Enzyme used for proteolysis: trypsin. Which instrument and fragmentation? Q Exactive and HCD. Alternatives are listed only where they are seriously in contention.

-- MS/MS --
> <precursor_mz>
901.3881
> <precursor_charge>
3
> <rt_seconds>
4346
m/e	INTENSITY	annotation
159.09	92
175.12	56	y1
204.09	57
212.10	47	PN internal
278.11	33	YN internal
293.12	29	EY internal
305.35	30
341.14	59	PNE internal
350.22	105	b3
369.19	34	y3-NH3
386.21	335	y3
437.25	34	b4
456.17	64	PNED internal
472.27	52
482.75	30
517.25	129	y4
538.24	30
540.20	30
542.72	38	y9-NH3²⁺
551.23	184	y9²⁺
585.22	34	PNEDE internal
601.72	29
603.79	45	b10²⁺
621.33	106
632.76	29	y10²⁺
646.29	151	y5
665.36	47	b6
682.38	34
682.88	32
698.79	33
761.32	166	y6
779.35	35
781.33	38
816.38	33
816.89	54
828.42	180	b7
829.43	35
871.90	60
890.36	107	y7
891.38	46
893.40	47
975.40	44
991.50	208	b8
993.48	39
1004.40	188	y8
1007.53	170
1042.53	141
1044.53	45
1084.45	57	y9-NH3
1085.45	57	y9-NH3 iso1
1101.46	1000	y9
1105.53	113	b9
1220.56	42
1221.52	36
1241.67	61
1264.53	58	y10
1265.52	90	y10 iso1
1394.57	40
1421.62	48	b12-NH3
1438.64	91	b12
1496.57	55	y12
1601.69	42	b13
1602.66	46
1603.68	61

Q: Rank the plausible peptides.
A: IVHSLDYYNTCEYPNEDEMPNR 99%

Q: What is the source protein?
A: Arsenite-resistance protein 2 (Srrt, A0A8I6AM26), residues 617 to 638.

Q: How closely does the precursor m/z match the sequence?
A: Compared with the calculated m/z (901.3881), the error amounts to 0.0 ppm.